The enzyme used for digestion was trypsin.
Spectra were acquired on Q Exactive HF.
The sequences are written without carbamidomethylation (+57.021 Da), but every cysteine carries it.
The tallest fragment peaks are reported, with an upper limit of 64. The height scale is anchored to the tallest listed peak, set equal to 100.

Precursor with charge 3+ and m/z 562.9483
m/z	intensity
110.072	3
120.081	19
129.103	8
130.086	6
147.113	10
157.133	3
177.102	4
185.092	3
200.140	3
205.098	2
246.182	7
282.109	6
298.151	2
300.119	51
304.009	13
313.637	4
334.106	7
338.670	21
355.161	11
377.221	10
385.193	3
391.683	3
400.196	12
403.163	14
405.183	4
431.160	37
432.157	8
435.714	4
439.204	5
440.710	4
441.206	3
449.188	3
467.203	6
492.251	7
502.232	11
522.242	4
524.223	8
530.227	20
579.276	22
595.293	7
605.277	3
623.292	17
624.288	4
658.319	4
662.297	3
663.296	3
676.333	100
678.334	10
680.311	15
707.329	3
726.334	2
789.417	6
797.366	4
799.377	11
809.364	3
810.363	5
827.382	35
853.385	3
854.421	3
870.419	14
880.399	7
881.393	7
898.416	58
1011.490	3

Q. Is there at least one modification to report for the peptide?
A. No modification to report.

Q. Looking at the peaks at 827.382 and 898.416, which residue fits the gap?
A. Delta = 71.034; match: alanine (A) (residue mass 71.037).

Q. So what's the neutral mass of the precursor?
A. The value is 1685.823 Da, the product of (m/z − 1.00728) and 3.

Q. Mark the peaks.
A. 147.113 -> y1+ +K; 246.182 -> y2+ +V; 377.221 -> y3+ +M; 492.251 -> y4+ +D; 579.276 -> y5+ +S; 676.333 -> y6+ +P; 338.670 -> y6++; 789.417 -> y7+ +I; 467.203 -> b5+; 524.223 -> b6+ +G; 623.292 -> b7+ +V; 680.311 -> b8+ +G; 827.382 -> b9+ +F; 898.416 -> b10+ +A; 1011.490 -> b11+ +I; 129.103 -> y1-H2O+; 130.086 -> y1-NH3+; 658.319 -> y6-H2O+; 449.188 -> b5-H2O+; 605.277 -> b7-H2O+; 662.297 -> b8-H2O+; 809.364 -> b9-H2O+; 810.363 -> b9-NH3+; 405.183 -> b9-H2O++; 880.399 -> b10-H2O+; 881.393 -> b10-NH3+; 440.710 -> b10-H2O++; 439.204 -> a5+; 595.293 -> a7+; 870.419 -> a10+; 177.102 -> int GF-CO; 185.092 -> int PS; 205.098 -> int GF; 282.109 -> int PSD-H2O; 300.119 -> int PSD; 334.106 -> int SDM; 431.160 -> int PSDM; 530.227 -> int PSDMV; 110.072 -> imm(H); 120.081 -> imm(F)

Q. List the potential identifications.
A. TGGNHGVGFAIPSDMVK (very strong)